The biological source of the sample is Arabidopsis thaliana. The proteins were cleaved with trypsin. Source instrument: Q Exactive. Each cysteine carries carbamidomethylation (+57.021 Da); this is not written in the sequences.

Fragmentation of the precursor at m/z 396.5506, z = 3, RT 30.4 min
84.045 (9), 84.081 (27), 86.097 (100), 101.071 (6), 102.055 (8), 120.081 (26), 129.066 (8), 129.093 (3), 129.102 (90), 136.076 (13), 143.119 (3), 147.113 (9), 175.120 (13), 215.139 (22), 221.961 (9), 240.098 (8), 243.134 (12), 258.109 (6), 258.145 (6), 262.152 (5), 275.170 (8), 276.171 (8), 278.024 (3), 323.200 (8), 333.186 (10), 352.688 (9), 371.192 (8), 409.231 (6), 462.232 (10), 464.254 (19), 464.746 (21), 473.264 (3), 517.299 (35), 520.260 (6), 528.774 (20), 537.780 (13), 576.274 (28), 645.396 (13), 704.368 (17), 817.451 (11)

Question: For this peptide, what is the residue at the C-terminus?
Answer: R (arginine).

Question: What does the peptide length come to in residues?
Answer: 10 residues.

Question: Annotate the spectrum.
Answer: 175.120 y1; 262.152 y2; 333.186 y3; 462.232 y4; 576.274 y5; 704.368 y6; 352.688 y6(2+); 817.451 y7; 409.231 y7(2+); 473.264 y8(2+); 537.780 y9(2+); 243.134 b2; 371.192 b3; 464.254 y8-H2O(2+); 464.746 y8-NH3(2+); 528.774 y9-H2O(2+); 215.139 a2; 240.098 internal-EQ-H2O; 258.109 internal-EQ; 84.045 imm. E-H2O; 84.081 imm. K-NH3; 86.097 imm. L/I; 101.071 imm. Q; 102.055 imm. E

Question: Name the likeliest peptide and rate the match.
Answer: IEQLKNEASR (99%)